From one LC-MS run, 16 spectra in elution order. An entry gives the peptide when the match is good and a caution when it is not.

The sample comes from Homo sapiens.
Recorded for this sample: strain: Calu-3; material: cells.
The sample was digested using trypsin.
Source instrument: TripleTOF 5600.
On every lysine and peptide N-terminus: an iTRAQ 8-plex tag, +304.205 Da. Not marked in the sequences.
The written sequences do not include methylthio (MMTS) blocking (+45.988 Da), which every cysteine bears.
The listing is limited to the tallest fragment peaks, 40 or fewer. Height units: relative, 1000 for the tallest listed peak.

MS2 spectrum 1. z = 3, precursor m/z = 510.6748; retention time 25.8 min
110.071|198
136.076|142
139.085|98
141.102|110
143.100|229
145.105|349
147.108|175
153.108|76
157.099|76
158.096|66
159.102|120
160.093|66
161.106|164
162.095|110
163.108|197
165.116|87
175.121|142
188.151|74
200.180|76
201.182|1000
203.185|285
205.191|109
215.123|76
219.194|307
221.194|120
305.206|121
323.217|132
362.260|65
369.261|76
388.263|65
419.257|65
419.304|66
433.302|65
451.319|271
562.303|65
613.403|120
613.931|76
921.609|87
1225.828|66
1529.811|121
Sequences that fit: none found

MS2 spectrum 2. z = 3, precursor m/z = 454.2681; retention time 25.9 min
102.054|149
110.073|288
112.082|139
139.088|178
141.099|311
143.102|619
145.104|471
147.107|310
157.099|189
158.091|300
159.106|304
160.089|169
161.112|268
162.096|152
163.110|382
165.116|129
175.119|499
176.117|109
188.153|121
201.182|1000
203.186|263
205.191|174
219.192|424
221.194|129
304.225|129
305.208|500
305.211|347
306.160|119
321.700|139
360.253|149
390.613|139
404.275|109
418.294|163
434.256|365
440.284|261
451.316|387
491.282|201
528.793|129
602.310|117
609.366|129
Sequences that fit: no peptide assigned

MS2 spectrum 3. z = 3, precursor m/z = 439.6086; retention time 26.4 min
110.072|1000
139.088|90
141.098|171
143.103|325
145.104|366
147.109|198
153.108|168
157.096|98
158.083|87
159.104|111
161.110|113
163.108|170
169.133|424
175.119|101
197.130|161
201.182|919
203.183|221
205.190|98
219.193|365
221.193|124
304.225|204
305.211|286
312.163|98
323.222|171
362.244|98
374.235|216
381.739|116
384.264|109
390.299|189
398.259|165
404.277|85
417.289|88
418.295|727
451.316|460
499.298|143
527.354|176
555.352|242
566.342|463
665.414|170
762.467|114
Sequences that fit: unidentified

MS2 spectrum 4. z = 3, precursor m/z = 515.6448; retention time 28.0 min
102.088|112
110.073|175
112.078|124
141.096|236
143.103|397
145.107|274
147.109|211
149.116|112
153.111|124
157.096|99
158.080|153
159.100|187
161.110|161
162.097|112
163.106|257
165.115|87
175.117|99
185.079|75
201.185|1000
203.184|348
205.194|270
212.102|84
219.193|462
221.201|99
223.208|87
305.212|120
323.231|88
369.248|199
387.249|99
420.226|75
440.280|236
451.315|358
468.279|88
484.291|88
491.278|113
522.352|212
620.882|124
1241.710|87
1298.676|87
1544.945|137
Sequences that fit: unidentified

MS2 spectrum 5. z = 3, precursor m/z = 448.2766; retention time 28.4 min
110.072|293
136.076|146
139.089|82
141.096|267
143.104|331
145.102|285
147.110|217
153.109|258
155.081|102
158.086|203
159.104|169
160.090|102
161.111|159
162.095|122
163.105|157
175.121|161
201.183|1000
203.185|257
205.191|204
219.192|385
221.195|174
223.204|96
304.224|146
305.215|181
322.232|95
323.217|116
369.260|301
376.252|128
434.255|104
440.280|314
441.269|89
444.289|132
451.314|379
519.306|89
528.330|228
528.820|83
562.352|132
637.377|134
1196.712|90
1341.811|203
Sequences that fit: no confident match

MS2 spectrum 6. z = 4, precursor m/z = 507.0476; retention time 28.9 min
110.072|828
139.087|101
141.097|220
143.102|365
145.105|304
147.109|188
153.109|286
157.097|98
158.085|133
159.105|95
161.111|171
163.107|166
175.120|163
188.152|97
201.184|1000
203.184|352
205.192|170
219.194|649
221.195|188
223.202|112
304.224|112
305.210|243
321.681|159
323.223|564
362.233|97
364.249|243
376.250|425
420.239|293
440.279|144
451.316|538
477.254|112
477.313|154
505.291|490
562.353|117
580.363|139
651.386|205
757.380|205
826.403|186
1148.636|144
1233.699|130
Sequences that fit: no peptide assigned

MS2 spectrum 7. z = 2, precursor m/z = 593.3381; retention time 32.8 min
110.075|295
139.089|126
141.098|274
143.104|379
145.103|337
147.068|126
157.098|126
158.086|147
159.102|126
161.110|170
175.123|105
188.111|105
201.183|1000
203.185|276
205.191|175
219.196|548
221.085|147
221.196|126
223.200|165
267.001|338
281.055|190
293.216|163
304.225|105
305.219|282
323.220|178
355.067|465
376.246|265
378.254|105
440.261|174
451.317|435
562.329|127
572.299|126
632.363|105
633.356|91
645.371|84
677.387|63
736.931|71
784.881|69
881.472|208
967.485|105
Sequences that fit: no confident match

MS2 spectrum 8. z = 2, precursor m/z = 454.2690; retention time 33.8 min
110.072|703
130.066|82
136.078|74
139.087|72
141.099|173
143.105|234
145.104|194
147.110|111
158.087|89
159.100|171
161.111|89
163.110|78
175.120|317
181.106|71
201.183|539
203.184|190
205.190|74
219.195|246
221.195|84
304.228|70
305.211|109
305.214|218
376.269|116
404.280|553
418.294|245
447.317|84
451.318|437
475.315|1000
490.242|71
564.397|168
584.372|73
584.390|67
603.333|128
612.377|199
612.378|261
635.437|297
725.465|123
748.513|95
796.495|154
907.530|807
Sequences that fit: none found

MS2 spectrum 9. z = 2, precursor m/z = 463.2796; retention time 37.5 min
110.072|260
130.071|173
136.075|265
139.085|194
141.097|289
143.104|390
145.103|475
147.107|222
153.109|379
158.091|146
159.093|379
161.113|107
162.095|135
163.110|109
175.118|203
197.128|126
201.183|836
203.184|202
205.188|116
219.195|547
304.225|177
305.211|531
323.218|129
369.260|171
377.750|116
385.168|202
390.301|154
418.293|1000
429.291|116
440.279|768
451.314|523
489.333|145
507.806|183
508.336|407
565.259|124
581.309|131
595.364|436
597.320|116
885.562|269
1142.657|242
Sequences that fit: unassigned

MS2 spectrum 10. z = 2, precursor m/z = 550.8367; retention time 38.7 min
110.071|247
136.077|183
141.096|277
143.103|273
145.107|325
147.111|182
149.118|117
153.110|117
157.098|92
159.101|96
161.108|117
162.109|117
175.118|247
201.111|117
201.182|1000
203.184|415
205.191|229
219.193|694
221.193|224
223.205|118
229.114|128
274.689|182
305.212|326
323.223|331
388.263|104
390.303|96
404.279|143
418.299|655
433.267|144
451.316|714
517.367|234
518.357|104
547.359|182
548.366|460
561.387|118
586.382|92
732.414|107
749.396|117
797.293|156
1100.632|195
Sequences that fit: none found

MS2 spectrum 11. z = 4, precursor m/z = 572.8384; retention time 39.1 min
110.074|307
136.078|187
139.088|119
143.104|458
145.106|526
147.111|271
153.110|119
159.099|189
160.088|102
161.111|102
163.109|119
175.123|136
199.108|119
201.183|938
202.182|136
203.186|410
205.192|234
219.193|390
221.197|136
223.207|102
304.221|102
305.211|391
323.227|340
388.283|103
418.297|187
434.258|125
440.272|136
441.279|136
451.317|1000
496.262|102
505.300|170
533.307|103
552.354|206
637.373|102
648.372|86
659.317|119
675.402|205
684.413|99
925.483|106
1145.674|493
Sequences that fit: no reliable match

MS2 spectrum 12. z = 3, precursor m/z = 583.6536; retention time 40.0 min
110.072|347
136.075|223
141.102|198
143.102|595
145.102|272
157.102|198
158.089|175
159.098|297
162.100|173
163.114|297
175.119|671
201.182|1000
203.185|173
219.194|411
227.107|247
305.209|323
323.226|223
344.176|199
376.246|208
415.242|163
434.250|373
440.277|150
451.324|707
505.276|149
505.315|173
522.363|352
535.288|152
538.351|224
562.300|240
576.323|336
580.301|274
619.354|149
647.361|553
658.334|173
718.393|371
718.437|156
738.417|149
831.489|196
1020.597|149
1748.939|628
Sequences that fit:
- EAAAALVEEETRR (0.90)
Peak annotations: 158.089: y1-NH3 | 175.119: y1 | 305.209: cleaved tag | 415.242: y3-NH3 | 434.250: b1 | 576.323: b3 | 647.361: b4 | 658.334: y12++ | 718.393: b5 | 831.489: b6 | 1748.939: precursor

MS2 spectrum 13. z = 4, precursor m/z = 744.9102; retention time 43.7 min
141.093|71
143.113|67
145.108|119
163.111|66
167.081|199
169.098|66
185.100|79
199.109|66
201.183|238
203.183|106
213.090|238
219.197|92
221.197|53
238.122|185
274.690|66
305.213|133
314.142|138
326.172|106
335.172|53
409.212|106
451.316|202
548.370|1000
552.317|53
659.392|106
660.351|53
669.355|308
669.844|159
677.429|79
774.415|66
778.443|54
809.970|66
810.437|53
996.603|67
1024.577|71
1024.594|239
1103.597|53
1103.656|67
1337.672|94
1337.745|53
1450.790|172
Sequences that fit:
- YRSEALPTDLPAPSAPDLTEPK (0.90)
Peak annotations: 169.098: internal-PA | 199.109: internal-PT | 274.690: y2++ | 305.213: cleaved tag | 326.172: internal-DLP | 451.316: y1 | 548.370: y2 | 552.317: y7++ | 660.351: b9-H2O++ | 669.355: b9++ | 774.415: b11++ | 1024.577: b6 | 1450.790: b10

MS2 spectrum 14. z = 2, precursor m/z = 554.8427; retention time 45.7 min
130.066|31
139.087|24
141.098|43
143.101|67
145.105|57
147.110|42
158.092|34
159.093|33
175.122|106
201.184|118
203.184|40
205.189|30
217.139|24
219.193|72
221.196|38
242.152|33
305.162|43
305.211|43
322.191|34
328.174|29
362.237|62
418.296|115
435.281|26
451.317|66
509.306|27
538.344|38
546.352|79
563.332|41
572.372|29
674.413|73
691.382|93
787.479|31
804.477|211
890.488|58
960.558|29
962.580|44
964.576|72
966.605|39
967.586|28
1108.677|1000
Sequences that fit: none found

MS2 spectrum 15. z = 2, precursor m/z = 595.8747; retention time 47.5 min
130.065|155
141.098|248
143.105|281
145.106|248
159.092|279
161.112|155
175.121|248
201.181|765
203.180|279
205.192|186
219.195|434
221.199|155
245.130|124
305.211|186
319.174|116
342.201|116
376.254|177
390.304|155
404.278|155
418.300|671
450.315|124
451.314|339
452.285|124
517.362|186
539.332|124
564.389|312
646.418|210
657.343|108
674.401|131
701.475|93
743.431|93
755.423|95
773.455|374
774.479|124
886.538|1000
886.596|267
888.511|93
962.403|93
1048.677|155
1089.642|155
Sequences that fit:
- LVEIIGSR (0.45)
Peak annotations: 175.121: y1 | 245.130: y2-NH3 | 319.174: y3 | 390.304: a1 | 418.300: b1 | 517.362: b2 | 646.418: b3 | 773.455: y7

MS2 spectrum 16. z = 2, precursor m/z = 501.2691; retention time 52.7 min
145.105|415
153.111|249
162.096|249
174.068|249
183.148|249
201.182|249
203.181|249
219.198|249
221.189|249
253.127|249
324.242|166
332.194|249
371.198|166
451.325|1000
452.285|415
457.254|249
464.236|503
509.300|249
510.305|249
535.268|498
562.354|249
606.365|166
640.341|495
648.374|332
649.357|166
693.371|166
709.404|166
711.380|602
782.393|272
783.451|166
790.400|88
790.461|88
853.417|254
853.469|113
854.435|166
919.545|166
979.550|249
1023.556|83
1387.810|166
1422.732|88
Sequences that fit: not identified